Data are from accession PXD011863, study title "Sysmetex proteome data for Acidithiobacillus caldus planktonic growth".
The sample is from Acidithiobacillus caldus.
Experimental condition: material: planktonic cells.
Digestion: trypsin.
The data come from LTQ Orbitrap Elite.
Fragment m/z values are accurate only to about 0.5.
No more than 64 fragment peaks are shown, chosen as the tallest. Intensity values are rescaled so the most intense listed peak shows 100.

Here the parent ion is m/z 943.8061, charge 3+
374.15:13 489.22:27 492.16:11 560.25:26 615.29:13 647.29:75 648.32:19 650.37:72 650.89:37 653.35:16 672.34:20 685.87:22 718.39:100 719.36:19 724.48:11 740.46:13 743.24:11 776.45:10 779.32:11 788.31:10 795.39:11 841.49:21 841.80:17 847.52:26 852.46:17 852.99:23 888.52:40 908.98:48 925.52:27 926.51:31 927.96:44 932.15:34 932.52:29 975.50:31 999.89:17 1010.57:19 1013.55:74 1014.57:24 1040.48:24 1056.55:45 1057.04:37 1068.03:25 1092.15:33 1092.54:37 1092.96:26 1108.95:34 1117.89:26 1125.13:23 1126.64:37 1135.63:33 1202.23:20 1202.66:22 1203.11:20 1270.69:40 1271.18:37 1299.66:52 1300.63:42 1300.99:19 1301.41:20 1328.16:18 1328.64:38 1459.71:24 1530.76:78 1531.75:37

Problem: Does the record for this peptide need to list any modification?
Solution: None.

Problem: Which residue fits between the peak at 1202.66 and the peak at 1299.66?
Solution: Observed 97.00, residue mass 97.05, matched to proline (P).

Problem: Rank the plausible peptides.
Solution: AAFPEGVDLILSDMAPNLSGIASADQAR
Confidence: 0.99

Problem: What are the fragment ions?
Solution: y3 (374.15), y4 (489.22), y5 (560.25), y6 (647.29), y6 isotope (648.32), y13(2+) (650.37), b7 (672.34), y14(2+) (685.87), y7 (718.39), y7 isotope (719.36), y17(2+) (852.46), y9 (888.52), y18(2+) (908.98), b18(2+) (927.96), y10 (975.50), b20(2+) (999.89), b10 (1013.55), b10 isotope (1014.57), b21(2+) (1056.55), b22(2+) (1092.54), b11 (1126.64), b23(2+) (1135.63), y12 (1202.66), y25(2+) (1270.69), y13 (1299.66), y13 isotope (1300.63), b27(2+) (1328.16), b13 (1328.64), b14 (1459.71), b15 (1530.76), b15 isotope (1531.75)

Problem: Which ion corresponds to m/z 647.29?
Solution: For m/z 647.29, the assignment is y6: the last 6 residues (SADQAR), charge 1+.

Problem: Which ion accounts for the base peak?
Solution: What appears at m/z 718.39 is y7, namely the last 7 residues (ASADQAR), charge 1+.

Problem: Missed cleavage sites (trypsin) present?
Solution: No, none.

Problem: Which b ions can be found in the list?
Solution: b7, b10, b11, b13, b14, b15, b18, b20, b21, b22, b23 and b27.